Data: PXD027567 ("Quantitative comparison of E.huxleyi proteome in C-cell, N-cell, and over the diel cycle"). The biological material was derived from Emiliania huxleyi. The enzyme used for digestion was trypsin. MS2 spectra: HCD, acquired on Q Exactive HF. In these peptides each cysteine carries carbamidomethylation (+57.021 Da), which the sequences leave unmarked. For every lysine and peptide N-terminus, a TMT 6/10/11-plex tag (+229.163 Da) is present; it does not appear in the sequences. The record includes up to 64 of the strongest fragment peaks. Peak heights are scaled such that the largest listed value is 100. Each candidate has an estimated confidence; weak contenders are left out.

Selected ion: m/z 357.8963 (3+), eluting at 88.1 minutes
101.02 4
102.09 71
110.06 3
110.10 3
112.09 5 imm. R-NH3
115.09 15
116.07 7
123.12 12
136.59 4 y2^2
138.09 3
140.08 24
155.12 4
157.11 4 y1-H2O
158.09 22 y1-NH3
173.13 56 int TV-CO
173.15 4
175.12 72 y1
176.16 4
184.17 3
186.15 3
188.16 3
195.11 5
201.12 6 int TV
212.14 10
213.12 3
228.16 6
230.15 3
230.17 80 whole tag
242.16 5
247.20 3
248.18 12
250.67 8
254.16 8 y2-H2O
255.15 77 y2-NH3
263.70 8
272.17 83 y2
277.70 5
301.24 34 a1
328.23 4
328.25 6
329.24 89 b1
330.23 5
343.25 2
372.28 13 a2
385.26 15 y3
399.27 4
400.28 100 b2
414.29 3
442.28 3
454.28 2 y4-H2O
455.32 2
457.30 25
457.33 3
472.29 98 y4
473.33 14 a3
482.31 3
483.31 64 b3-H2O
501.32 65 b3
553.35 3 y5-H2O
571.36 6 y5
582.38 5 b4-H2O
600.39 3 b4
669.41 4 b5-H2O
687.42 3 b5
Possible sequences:
1) VATVSLPR | almost certain
PTMs: only the fixed ones | Monoisotopic mass: 1070.6651 Da | Mass error: +1.9 ppm | Share of listed intensity explained: 76% | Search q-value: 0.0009 | Organism: Sus scrofa